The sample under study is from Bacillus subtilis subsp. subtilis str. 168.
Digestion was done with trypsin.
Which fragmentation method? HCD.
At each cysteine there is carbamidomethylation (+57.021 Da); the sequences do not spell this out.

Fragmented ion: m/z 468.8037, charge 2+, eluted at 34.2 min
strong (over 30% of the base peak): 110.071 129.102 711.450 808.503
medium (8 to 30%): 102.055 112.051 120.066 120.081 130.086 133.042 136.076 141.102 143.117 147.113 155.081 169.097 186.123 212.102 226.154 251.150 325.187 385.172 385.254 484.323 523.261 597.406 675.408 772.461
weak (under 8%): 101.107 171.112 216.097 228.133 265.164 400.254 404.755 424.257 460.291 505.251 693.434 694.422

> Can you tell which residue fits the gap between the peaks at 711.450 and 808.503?
With a residue mass of 97.053, proline (P) matches the gap of 97.053.

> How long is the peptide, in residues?
Peptide length = 8 residues.

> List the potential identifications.
KPNLVIRP - firm, 99%

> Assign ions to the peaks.
101.11 a1, 226.15 b2, 325.19 internal PNL, 385.25 y3, 404.76 y7(2+), 424.26 internal PNLV, 460.29 p-NH3(2+), 484.32 y4, 597.41 y5, 694.42 y6-NH3, 711.45 y6, 808.50 y7

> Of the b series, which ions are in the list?
b2.

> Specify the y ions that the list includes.
y3, y4, y5, y6 and y7.

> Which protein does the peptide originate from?
Fructose-1,6-bisphosphatase class 2 (glpX, Q03224), residues 314 to 321.